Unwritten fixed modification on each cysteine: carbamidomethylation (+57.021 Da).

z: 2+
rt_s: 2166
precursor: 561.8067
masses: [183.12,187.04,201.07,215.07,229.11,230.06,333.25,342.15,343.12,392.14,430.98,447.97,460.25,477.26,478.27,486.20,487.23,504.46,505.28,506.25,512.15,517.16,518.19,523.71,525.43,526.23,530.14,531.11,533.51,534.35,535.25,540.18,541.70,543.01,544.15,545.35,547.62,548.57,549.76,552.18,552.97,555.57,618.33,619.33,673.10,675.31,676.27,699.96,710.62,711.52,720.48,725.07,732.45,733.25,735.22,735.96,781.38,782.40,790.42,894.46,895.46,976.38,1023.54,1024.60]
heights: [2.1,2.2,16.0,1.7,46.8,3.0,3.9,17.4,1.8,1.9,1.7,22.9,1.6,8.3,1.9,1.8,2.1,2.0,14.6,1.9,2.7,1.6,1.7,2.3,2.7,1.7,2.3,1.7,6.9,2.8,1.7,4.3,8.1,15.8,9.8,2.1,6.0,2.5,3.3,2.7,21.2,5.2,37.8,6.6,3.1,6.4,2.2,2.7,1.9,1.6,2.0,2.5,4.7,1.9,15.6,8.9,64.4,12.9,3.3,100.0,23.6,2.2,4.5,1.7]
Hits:
1. VEIYGLDSVK, almost certain, 99%
PTMs: none
Chemical formula: C51H83N11O17
Calculated mass: 1121.5968 Da
Explained intensity: 74%
Backbone bonds with an ion: 7 of 9
Measured neutral mass: 1121.599 Da
Peak labels:
| m/z | ion |
|---|---|
| 201.07 | a2 |
| 229.11 | b2 |
| 333.25 | y3 |
| 342.15 | b3 |
| 447.97 | y8^2 |
| 477.26 | a4 |
| 487.23 | b4-H2O |
| 505.28 | b4 |
| 506.25 | b4 M+1 |
| 512.15 | y9^2 |
| 552.97 | prec-H2O^2 |
| 618.33 | y6 |
| 619.33 | y6 M+1 |
| 675.31 | b6 |
| 676.27 | b6 M+1 |
| 781.38 | y7 |
| 782.40 | y7 M+1 |
| 790.42 | b7 |
| 894.46 | y8 |
| 895.46 | y8 M+1 |
| 976.38 | b9 |
| 1023.54 | y9 |
| 1024.60 | y9 M+1 |

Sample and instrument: Sample details: run type: standard; material: synthetic tryptic peptide pool. The fragmentation method was CID, and the measurements were made on Orbitrap Fusion ETD. Low-resolution MS/MS; allow 0.5 m/z on fragment masses. Material: synthetic peptides.